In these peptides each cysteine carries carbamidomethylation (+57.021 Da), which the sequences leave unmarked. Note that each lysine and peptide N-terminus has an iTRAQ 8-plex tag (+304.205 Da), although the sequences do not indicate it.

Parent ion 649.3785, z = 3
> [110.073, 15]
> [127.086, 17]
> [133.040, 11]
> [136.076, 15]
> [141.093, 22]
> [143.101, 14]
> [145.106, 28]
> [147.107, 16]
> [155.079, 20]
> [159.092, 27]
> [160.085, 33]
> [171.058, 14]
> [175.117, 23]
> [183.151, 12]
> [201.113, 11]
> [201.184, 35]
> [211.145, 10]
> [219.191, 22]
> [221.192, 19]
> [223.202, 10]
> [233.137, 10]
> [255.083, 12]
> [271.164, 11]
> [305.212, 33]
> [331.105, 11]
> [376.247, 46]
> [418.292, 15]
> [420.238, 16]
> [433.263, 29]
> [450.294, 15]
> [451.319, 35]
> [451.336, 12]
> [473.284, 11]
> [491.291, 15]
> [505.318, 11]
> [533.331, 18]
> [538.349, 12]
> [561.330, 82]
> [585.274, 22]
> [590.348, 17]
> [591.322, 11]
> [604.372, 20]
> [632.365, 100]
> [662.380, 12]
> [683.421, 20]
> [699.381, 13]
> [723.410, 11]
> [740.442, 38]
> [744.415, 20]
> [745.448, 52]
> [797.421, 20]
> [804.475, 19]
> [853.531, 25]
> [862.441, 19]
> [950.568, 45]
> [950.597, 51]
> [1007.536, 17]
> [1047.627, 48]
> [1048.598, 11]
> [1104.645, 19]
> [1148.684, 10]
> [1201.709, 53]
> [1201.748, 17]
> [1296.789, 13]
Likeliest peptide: AGQAIPGPPLGPILGQR
Assignment confidence: fairly confident, 90%
Precursor error: -14.3 ppm
Explained intensity: 49%
Bond coverage: 13 of 16
Species: Mus musculus
Explained peaks: int PG-CO (127.086); int PG (155.079); y1 (175.117); int IP (211.145); whole tag (305.212); b1 (376.247); b2 (433.263); y4 (473.284); a3 (533.331); b3 (561.330); a4 (604.372); b4 (632.365); y6 (683.421); y7-NH3 (723.410); y7 (740.442); b5 (745.448); y8 (853.531); y9 (950.568); y10 (1047.627); y11 (1104.645); y12 (1201.709)

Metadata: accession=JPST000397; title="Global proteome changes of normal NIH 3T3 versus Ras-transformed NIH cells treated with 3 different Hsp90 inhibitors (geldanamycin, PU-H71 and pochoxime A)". The sample material stems from Mus musculus. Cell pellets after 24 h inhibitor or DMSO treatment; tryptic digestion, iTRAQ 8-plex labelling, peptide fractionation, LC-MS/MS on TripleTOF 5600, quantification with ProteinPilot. Experimental condition: material: cultured fibroblast cells; time: 24 h treatment; medium: DMEM with 10% fetal bovine serum; mixed in run: normal NIH-3T3 and Ras-transformed NIH-3T3 cells treated with vehicle (DMSO), geldanamycin, PU-H71 or pochoxime A. Digestion protease: trypsin. The measurements were made on TripleTOF 5600.